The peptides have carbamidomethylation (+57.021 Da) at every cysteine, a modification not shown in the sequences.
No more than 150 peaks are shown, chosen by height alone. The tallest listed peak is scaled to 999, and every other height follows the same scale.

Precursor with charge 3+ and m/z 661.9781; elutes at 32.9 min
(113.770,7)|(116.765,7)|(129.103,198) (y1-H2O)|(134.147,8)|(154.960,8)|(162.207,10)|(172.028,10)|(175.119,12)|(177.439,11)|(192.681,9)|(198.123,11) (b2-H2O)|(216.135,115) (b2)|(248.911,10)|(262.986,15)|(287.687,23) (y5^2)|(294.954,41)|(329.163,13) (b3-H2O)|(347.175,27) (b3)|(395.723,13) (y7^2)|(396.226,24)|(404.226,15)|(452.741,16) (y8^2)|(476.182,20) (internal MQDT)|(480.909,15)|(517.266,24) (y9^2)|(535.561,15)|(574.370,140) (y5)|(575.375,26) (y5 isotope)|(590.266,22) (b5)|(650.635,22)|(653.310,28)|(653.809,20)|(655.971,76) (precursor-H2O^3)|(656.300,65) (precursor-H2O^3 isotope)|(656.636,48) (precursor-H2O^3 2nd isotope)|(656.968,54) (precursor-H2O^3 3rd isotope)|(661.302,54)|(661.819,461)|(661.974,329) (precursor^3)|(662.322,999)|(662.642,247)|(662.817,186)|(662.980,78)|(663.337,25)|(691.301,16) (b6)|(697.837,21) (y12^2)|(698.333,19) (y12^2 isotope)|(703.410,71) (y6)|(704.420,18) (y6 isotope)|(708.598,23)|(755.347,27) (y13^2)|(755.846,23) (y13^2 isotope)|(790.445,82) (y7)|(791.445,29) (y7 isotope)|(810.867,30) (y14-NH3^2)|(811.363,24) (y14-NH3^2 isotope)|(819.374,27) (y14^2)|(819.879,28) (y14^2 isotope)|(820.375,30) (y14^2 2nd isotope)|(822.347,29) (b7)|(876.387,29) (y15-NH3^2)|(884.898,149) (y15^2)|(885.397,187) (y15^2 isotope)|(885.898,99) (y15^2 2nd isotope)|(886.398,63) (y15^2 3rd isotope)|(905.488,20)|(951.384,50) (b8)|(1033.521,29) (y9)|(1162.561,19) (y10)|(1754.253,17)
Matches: {"SKMQDTMEENSESALRK": 0.99}
Modifications: none; Formula: C78H134N24O32S2; Mass error: +4.4 ppm; Bond coverage: 11 of 16; Residues whose order the peaks leave open: S1-K2, S13-K17

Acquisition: Derived from Homo sapiens. Fragmentation technique: HCD.